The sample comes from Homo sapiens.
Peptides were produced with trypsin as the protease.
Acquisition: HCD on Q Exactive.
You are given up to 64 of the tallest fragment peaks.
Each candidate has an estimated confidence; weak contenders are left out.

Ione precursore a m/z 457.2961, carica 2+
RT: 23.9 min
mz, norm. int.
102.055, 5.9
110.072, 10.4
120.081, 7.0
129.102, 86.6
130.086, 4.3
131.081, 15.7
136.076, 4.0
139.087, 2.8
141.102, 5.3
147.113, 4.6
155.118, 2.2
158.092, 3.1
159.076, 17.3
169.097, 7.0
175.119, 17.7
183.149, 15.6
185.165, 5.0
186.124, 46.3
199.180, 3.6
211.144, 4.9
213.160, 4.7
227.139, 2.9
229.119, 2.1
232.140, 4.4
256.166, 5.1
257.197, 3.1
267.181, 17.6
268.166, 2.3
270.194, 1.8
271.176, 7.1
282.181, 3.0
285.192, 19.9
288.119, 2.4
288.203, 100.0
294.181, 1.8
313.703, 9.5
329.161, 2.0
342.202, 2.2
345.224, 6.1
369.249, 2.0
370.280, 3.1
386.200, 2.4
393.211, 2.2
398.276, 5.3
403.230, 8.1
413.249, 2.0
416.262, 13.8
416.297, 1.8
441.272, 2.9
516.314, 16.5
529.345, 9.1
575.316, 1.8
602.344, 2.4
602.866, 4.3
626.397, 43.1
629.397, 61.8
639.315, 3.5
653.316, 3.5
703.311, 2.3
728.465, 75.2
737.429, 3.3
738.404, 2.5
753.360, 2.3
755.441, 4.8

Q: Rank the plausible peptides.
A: {"GKVLIDIR": "high, 99%"}

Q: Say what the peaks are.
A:
mz,ion
158.092,y1-17
169.097,b2-17
175.119,y1
185.165,VL-28 internal
186.124,b2
213.160,VL internal
229.119,ID internal
257.197,a3
267.181,b3-18
268.166,b3-17
270.194,y2-18
271.176,y2-17
285.192,b3
288.203,y2
342.202,LID internal
370.280,a4
386.200,y3-17
398.276,b4
403.230,y3
441.272,VLID internal
516.314,y4
629.397,y5
728.465,y6
Probably co-isolated: SAEPLALGR [z=2] - b2 159.076, y2 232.140, b3 288.119, y3 345.224, y4 416.262, y5 529.345, y6 626.397, y7 755.441